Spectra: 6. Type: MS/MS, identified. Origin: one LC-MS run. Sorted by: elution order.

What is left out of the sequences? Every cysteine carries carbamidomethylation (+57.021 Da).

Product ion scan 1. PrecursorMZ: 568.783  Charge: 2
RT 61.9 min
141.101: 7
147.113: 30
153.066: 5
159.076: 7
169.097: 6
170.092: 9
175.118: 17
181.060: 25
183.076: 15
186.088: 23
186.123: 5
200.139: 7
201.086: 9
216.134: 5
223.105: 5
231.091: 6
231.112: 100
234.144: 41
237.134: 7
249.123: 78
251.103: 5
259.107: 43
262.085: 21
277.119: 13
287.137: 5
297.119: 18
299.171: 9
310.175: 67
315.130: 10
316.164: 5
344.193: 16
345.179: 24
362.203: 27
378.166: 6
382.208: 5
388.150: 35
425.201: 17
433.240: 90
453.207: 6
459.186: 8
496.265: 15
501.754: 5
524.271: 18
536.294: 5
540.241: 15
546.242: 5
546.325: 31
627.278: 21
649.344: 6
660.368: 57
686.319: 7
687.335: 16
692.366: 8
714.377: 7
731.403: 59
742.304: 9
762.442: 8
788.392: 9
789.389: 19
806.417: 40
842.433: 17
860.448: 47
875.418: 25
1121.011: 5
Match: EFEANIAQSK
Probability: 95%
Peak annotations: y1 147.113 | EA-H2O internal 183.076 | AN internal 186.088 | EA internal 201.086 | y2-H2O 216.134 | y2 234.144 | a2 249.123 | b2-H2O 259.107 | b2 277.119 | AQS internal 287.137 | EAN-H2O internal 297.119 | ANI internal 299.171 | EAN internal 315.130 | y3-H2O 344.193 | y3-NH3 345.179 | y3 362.203 | a3 378.166 | b3-H2O 388.150 | y4 433.240 | b4-H2O 459.186 | y5 546.325 | y6 660.368 | b6-H2O 686.319 | y7-NH3 714.377 | y7 731.403 | y8-H2O 842.433 | y8 860.448
Likely interfering peptide: NM(+15.99)STYVDYK [z=2] - b2 262.085 | y2 310.175 | y3 425.201 | y4 524.271 | y5 687.335 | y7 875.418

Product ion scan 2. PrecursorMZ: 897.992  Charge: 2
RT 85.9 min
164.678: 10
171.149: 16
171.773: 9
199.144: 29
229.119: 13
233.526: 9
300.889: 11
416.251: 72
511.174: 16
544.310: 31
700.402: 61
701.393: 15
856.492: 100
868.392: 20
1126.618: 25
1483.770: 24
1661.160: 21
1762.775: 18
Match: VVIDQNGNVGVGVGAPTAK
Probability: 90%
Peak annotations: a2 171.149 | b2 199.144 | ID internal 229.119 | y4 416.251 | y6 544.310 | y8 700.402 | y10 856.492 | y13 1126.618 | y16 1483.770

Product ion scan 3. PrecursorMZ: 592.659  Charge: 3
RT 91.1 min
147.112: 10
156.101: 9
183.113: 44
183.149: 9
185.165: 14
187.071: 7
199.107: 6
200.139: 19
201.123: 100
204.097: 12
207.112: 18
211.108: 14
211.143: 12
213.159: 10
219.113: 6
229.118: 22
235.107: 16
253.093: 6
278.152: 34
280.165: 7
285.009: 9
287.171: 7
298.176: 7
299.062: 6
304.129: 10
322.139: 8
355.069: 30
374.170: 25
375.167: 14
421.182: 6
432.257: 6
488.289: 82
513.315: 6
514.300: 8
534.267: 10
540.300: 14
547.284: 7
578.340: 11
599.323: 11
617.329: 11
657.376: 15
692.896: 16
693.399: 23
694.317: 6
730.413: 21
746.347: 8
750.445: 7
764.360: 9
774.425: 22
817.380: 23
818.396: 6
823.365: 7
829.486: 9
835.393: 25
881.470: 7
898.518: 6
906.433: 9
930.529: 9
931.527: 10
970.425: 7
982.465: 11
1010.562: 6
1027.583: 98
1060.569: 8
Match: EVYASAKPTVLEPIMK
Probability: 95%
Peak annotations: y1 147.112 | PI-CO internal 183.149 | VL-CO internal 185.165 | PT internal 199.107 | AK internal 200.139 | a2 201.123 | YA-CO internal 207.112 | b2-H2O 211.108 | PI internal 211.143 | VL internal 213.159 | b2 229.118 | YA internal 235.107 | y2 278.152 | PTV-H2O internal 280.165 | SAK internal 287.171 | PTV internal 298.176 | YAS-H2O internal 304.129 | YAS internal 322.139 | b3-H2O 374.170 | y4 488.289 | y9^2 514.300 | PTVLE internal 540.300 | y10^2 578.340 | y5-H2O 599.323 | y5 617.329 | y12^2 657.376 | y13^2 692.896 | y13^2 13C 693.399 | y6 730.413 | y14^2 774.425 | y7 829.486 | y8 930.529 | y8 13C 931.527 | y9-NH3 1010.562 | y9 1027.583

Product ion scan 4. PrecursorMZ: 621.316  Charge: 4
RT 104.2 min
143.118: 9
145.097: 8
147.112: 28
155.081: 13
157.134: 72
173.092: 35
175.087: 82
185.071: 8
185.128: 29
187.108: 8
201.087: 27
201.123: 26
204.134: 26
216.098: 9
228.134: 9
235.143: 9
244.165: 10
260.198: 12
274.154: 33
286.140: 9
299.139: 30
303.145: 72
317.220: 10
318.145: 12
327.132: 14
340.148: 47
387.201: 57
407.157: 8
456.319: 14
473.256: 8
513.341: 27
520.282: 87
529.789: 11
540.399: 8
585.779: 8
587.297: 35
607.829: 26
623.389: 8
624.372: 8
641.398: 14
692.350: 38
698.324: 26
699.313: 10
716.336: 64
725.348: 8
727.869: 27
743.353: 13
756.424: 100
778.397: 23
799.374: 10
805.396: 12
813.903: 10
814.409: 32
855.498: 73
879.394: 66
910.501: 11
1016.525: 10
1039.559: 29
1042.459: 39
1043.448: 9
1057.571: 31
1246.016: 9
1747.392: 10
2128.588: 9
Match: VADLNTEIATASEEQSHGIAQIGK
Probability: 90%
Peak annotations: a2 143.118 | y1 147.112 | y2-NH3 187.108 | y2 204.134 | b3 286.140 | y3 317.220 | y13^2 692.350 | b7-H2O 725.348 | y14^2 727.869 | b7 743.353 | y15^2 778.397 | y16-NH3^2 805.396 | y16^2 813.903 | y9 910.501

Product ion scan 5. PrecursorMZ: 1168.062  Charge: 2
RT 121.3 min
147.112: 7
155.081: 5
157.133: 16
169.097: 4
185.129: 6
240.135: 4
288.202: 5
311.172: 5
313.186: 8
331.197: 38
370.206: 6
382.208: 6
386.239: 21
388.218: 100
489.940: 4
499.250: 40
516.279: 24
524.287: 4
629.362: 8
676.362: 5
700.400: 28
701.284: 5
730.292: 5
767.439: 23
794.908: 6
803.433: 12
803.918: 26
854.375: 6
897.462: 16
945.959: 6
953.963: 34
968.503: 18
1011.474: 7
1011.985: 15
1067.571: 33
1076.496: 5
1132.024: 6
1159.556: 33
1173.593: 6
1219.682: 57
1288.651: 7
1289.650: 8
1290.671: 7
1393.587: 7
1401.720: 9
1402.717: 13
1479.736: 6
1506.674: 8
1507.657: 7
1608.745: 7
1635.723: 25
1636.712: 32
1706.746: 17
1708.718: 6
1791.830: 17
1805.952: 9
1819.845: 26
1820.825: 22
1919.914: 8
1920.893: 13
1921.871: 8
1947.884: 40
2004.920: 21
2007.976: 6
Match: AIEDWDQYRESLEALQGPSK
Probability: 99%
Peak annotations: y1 147.112 | GP internal 155.081 | a2 157.133 | b2 185.129 | y3-H2O 313.186 | y3 331.197 | y4-H2O 370.206 | y4 388.218 | y5-NH3 499.250 | y5 516.279 | y6 629.362 | y7 700.400 | b6 730.292 | y14-NH3^2 794.908 | y16^2 953.963 | y17^2 1011.474 | parent-NH3^2 1159.556 | b11 1393.587 | b12 1506.674 | b13 1635.723 | b14 1706.746 | b15 1819.845 | a16 1919.914 | b16 1947.884 | b17 2004.920

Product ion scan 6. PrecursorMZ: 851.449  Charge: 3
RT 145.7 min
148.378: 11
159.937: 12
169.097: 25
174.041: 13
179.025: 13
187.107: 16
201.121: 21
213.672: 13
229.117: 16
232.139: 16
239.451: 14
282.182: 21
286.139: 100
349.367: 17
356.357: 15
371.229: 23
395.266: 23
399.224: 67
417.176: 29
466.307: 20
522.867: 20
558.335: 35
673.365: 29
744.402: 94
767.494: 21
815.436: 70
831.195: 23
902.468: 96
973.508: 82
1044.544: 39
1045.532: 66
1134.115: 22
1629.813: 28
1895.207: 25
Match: GIDIMPAIIAGEIDVAASAADAAIAGR
Probability: 90%
Peak annotations: PA internal 169.097 | ID-CO internal 201.121 | ID internal 229.117 | y2 232.139 | PAI internal 282.182 | b3 286.139 | a4 371.229 | PAII internal 395.266 | b4 399.224 | y6 558.335 | y7 673.365 | y8 744.402 | y9 815.436 | y10 902.468 | y11 973.508 | y12 1044.544 | y24^2 1134.115

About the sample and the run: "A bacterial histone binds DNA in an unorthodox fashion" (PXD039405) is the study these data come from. Conditions of this sample: organism: Bdellovibrio bacteriovorus; material: cells; extract: whole cell extract; method: Q Exactive, HCD, 120 min gradient. The protease used was trypsin. Fragmented using HCD.